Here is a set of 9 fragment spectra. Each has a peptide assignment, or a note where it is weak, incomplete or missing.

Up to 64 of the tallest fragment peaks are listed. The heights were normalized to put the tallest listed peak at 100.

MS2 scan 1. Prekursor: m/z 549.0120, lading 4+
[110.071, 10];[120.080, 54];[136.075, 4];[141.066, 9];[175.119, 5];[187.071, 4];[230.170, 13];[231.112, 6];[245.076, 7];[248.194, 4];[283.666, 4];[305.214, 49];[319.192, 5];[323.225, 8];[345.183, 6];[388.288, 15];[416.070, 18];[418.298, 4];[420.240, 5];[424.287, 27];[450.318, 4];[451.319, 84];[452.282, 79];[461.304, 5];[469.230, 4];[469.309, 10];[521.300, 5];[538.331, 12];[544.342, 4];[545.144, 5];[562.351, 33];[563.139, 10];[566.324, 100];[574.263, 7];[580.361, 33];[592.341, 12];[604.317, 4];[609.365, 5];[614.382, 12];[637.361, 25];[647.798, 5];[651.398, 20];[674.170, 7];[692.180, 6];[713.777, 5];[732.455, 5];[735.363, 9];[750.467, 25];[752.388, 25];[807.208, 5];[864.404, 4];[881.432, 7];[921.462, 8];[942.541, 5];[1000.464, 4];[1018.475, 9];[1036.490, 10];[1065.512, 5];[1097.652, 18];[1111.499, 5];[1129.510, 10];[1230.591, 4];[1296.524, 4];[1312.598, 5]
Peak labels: y1 451.319; y2 580.361; y3 651.398; y4 750.467; y8 1312.598; b1 452.282; b2 566.324; b3 637.361; b4 752.388; b5 881.432; b8 1296.524; y2-H2O 562.351; y4-H2O 732.455; y7-H2O²⁺ 574.263; y8-H2O²⁺ 647.798; b4-NH3 735.363; b5-NH3 864.404; a1 424.287; a2 538.331; a3 609.365; int AD 187.071; int DE 245.076; int E(+23.96)DM(+15.99) 416.070; int DEFE(+23.96) 545.144; int FE(+23.96)DM(+15.99) 563.139; Imm-F 120.080; cleaved tag 305.214
Ranked matches: {"(+304.21)-FNADEFEDM(+15.99)VAEK(+304.21) and an aluminium ion in place of three protons (+23.958 Da), position not fixed by the fragments": "90%"}

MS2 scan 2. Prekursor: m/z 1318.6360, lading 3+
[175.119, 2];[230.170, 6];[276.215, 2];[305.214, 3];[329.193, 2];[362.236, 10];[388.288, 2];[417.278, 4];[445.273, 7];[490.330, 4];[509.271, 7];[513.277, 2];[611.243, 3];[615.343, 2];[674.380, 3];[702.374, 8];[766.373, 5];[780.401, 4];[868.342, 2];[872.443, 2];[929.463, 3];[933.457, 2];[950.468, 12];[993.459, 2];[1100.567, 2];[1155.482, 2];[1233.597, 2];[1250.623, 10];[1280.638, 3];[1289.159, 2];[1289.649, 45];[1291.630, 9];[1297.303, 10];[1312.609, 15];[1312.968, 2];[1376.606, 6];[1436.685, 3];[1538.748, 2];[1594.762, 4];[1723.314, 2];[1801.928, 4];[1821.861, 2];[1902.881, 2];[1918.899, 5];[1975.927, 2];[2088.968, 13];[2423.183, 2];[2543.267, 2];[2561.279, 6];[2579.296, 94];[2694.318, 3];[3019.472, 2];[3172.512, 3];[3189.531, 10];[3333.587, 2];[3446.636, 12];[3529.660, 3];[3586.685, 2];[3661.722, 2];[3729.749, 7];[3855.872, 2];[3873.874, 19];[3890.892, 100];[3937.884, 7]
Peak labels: y1 175.119; y3 329.193; y5 513.277; y8 780.401; y10 950.468; y13 1250.623; y15 1436.685; y19 1821.861; y20 1918.899; y21 1975.927; y22 2088.968; y24²⁺ 1289.649; y31²⁺ 1594.762; y34²⁺ 1723.314; b1 362.236; b2 509.271; b5 766.373; b8 993.459; b12 1376.606; y13-NH3 1233.597; y24-NH3 2561.279; y24-H2O²⁺ 1280.638; b2-CH4SO 445.273; b4-CH4SO 615.343; b5-CH4SO 702.374; b7-CH4SO 872.443; b8-CH4SO 929.463; b12-CH4SO 1312.609; b14-CH4SO 1801.928; p-CH4SO³⁺ 1297.303; p-NH3³⁺ 1312.968; cleaved tag 305.214
Ranked matches: {"(+304.21)-GM(+15.99)P(+15.99)GSP(+15.99)GGPGNDGK(+304.21)P(+15.99)GPP(+15.99)GSQGESGRP(+15.99)GPP(+15.99)GPSGPR": "35%", "other": "65%"}

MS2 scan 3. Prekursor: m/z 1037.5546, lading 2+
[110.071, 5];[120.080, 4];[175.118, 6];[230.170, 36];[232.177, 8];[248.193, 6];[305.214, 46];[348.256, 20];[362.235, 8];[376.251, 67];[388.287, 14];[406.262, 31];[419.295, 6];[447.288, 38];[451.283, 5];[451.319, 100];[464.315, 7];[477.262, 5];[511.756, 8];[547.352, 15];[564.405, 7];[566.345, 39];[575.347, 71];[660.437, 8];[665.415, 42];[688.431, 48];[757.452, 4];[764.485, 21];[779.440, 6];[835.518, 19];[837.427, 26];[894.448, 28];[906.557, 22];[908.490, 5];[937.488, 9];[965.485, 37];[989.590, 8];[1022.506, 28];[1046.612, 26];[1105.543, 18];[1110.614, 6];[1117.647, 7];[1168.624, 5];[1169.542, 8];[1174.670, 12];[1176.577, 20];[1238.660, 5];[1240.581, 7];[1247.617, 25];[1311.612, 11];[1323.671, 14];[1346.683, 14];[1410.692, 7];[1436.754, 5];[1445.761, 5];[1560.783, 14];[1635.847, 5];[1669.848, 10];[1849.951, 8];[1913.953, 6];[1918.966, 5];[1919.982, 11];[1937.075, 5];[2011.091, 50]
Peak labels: y1 451.319; b1 376.251; b2 447.288; b3 575.347; b4 688.431; b5 837.427; b6 894.448; b7 965.485; b8 1022.506; a1 348.256; a2 419.295; a3 547.352; a4 660.437; a7 937.488; cleaved tag 305.214
Ranked matches: {"[+304.2071]-AAQLC[+45.9877]GAGMAAVVEK[+304.2071] picked at isotope +1": "70%", "other": "30%"}

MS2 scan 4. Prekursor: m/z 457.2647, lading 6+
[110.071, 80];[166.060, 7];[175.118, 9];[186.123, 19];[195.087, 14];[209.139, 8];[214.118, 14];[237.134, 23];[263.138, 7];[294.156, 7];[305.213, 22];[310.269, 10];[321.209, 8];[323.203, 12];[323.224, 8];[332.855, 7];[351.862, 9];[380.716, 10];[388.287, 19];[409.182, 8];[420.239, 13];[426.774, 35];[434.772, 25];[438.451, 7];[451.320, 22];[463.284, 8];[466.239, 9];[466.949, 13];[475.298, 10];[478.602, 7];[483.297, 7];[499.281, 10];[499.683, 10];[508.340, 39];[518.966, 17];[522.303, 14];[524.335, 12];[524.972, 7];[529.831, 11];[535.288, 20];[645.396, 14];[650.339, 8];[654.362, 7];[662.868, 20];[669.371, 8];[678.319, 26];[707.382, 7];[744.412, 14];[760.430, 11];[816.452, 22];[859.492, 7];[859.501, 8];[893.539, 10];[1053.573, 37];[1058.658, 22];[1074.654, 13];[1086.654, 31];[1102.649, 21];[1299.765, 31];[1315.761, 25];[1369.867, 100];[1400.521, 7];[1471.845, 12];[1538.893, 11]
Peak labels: y1 451.320; y2 508.340; y3 645.396; y3²⁺ 323.203; y4 760.430; y4²⁺ 380.716; y5 859.492; y6³⁺ 332.855; y7 1053.573; y7³⁺ 351.862; y10²⁺ 662.868; b1 420.239; b2²⁺ 426.774; b3²⁺ 483.297; b4 1102.649; b6 1315.761; b8 1471.845; b9³⁺ 524.972; b15³⁺ 744.412; a4 1074.654; int GHV 294.156; int GHVD 409.182; Imm-H 110.071; cleaved tag 305.213
Ranked matches: {"(+304.21)-DK(+304.21)P(+15.99)HVNVGTIGHVDHGK(+304.21)": "50%", "(+304.21)-DK(+304.21)PH(+15.99)VNVGTIGHVDHGK(+304.21)": "20%", "other": "30%"}

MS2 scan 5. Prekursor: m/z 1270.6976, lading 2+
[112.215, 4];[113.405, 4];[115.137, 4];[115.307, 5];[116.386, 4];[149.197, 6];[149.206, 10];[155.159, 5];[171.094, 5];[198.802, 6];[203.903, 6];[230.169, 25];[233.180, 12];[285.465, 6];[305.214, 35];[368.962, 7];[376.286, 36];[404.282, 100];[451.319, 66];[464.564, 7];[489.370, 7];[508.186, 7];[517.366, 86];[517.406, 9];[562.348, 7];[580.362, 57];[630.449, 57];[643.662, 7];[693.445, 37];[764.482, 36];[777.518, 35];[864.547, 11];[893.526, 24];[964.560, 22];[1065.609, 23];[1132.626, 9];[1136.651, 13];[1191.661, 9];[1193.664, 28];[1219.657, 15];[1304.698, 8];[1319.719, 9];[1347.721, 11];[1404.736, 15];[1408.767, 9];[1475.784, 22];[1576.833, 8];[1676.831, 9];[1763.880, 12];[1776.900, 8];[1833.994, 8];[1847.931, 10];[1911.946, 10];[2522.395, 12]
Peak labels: y1 451.319; y2 580.362; y3 693.445; y4 764.482; y5 893.526; y6 964.560; y7 1065.609; y8 1136.651; y9 1193.664; y11 1408.767; y14 1676.831; y15 1763.880; b1 404.282; b2 517.366; b3 630.449; b4 777.518; b5 864.547; b8 1132.626; b9 1219.657; b10 1347.721; b11 1404.736; b12 1475.784; b13 1576.833; b15 1776.900; b16 1847.931; y2-H2O 562.348; y10-NH3 1304.698; a1 376.286; a2 489.370; a9 1191.661; a10 1319.719; cleaved tag 305.214
Ranked matches: {"(+304.21)-VLLFSD(-18.01)GNSQGATAEAIEK(+304.21)": "85%", "other": "15%"}
Modified residues: a TMTpro tag on the N-terminus, dehydration on D6 and a TMTpro tag on K19 | Mass error: +1.1 ppm | Cleavages seen: 16 of 18 | Organism: Mus musculus | Order not shown by the fragments: D6-N8

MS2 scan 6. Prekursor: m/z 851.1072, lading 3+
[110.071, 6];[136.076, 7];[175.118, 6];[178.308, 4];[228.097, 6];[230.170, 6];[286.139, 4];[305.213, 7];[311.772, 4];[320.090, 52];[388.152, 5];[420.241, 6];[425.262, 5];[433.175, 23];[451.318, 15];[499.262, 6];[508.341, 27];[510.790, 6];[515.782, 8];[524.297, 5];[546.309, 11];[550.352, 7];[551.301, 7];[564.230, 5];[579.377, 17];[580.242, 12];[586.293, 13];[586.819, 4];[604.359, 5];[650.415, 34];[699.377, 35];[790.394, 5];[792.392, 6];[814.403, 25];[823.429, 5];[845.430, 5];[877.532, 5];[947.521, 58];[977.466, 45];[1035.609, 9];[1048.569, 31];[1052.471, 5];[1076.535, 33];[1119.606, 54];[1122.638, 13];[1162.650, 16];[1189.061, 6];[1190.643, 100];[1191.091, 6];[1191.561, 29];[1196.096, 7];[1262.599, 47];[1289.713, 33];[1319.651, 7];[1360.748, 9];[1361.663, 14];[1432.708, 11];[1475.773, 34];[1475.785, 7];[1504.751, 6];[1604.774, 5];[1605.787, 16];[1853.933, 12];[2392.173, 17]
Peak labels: y1 175.118; y4 499.262; y5 586.293; y6 699.377; y7 814.403; y8 977.466; y9 1076.535; y10 1191.561; y11 1262.599; y12 1361.663; y13 1432.708; b7 947.521; b8 1048.569; b9 1119.606; b10 1190.643; b11 1289.713; b12 1360.748; b13 1475.773; b8-H2O²⁺ 515.782; b9-H2O²⁺ 551.301; b10-H2O²⁺ 586.819; a10 1162.650; p-NH3³⁺ 845.430; int VAD 286.139; Imm-Y 136.076; cleaved tag 305.213
Ranked matches: {"(+304.21)-RGTGGVDTAAVADVYDISNID(-18.01)R": "85%", "other": "15%"}
Modified residues: a TMTpro tag on the N-terminus and dehydration on D21 | Mass error: -0.0 ppm | Cleavages seen: 13 of 21 | Organism: Mus musculus | Order not shown by the fragments: R1-D7, N19-D21

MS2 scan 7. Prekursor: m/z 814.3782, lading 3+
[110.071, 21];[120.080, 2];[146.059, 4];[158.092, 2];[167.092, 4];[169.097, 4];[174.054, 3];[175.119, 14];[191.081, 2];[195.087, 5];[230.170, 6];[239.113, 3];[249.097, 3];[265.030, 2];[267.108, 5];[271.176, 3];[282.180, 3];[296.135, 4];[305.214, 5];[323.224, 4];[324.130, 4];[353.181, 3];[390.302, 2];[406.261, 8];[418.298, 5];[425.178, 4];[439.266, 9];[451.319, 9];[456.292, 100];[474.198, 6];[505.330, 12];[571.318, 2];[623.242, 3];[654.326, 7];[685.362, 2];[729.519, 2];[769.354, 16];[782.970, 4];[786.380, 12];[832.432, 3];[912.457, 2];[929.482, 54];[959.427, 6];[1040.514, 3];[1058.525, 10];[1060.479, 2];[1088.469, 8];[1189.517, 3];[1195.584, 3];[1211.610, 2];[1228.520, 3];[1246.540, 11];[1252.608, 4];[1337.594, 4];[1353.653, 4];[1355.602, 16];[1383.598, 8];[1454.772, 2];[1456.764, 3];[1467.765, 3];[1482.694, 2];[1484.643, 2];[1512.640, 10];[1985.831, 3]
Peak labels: y1 175.119; y4 456.292; y5 571.318; y6 685.362; y7 832.432; y8 929.482; y9 1058.525; y10 1195.584; y11 1252.608; y12 1353.653; y13 1482.694; b1 406.261; b2 505.330; b3 654.326; b4 769.354; b5 959.427; b6 1088.469; b7 1189.517; b8 1246.540; b9 1383.598; b10 1512.640; b14 1985.831; y1-NH3 158.092; y2-NH3 271.176; y4-NH3 439.266; y8-NH3 912.457; y9-H2O 1040.514; b8-H2O 1228.520; a6 1060.479; a9 1355.602; a10 1484.643; int GH-CO 167.092; int PA 169.097; int GH 195.087; int HE-CO 239.113; int HE-H2O 249.097; int C[+45.9877]D 265.030; int HE 267.108; int PAL 282.180; int TGH 296.135; int GHE 324.130; int ETGH 425.178; int PFND 474.198; Imm-H 110.071; Imm-F 120.080; cleaved tag 305.214
Ranked matches: {"[+304.2071]-TVC[+45.9877]DW[+3.9949]ETGHEPFNDPALR": "40%", "other": "60%"}

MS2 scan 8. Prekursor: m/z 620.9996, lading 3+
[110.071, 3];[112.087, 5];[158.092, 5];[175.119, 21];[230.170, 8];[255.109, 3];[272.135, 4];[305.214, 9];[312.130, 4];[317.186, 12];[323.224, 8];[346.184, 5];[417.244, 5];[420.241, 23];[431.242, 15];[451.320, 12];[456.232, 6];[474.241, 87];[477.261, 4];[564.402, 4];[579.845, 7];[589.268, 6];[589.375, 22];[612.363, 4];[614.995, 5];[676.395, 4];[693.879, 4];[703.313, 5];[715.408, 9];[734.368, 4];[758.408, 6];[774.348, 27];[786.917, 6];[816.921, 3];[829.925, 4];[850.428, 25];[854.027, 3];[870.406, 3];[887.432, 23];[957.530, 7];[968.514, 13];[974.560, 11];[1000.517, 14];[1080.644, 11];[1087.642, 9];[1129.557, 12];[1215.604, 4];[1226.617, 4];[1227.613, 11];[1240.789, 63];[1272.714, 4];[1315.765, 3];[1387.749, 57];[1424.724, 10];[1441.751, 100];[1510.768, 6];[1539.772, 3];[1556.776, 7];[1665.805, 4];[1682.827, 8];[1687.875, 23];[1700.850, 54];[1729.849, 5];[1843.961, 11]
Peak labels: y1 175.119; y3 346.184; y4 474.241; y5 589.268; y6 703.313; y7 774.348; y8 887.432; y9 1000.517; y10 1129.557; y13 1441.751; b1 420.241; b2 477.261; b3²⁺ 317.186; b5²⁺ 431.242; b6 974.560; b7 1087.642; b8²⁺ 579.845; b9 1272.714; b10 1387.749; b11²⁺ 758.408; b12²⁺ 786.917; y1-NH3 158.092; y2-NH3 272.135; y4-H2O 456.232; y8-NH3 870.406; y13-NH3 1424.724; b4-NH3 715.408; b6-NH3 957.530; p-H2O³⁺ 614.995; Imm-R-NH3 112.087; cleaved tag 305.214
Ranked matches: {"(+304.21)-N(+0.98)GRVEIIANDQGNR": "99%"}
Modified residues: a TMTpro tag on the N-terminus and deamidation on N1 | Mass error: -0.2 ppm | Cleavages seen: 13 of 13 | Organism: Mus musculus | Order not shown by the fragments: none

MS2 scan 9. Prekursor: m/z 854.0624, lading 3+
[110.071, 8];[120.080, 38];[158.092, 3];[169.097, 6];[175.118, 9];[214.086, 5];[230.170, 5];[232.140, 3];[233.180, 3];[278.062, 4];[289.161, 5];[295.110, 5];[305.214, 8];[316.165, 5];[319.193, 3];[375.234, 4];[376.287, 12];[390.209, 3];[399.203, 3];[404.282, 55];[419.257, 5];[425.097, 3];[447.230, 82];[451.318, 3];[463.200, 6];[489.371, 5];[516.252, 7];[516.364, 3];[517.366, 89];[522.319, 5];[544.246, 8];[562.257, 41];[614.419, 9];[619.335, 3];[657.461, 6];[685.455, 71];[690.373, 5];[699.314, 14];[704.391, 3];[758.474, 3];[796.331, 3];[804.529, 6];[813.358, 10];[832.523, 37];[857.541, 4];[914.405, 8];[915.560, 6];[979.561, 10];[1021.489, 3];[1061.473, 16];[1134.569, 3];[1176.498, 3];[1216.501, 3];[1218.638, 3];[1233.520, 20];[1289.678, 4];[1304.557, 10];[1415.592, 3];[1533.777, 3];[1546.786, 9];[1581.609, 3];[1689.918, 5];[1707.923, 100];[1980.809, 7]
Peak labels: y1 175.118; y2 232.140; y3 289.161; y4 390.209; y5 447.230; y6 562.257; y7 699.314; y8 813.358; y9 914.405; y10 1061.473; y11 1176.498; y12 1233.520; y13 1304.557; y15 1581.609; b1 404.282; b2 517.366; b3 614.419; b4 685.455; b5 832.523; b6 979.561; y1-NH3 158.092; y6-H2O 544.246; y8-NH3 796.331; y12-NH3 1216.501; y14-NH3 1415.592; b6-CH4SO 915.560; a1 376.287; a2 489.371; a4 657.461; a5 804.529; int PA 169.097; int C[+45.9877]Q 278.062; int FM[+15.9949] 295.110; int PAF 316.165; int M[+15.9949]C[+45.9877]Q 425.097; int PAFM[+15.9949] 463.200; Imm-H 110.071; Imm-F 120.080; cleaved tag 305.214
Ranked matches: {"[+304.2071]-VIPAFM[+15.9949]C[+45.9877]QAGDFTNHN[+0.9840]GTGGR": "90%"}
Organism: Mus musculus

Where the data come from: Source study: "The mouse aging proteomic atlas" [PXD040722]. The analysed material came from Mus musculus. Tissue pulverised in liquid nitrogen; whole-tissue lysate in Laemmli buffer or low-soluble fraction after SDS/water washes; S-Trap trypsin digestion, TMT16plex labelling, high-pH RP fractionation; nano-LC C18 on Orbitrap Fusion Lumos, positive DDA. Proteins were cut into peptides with trypsin. MS/MS acquired on Orbitrap Fusion Lumos.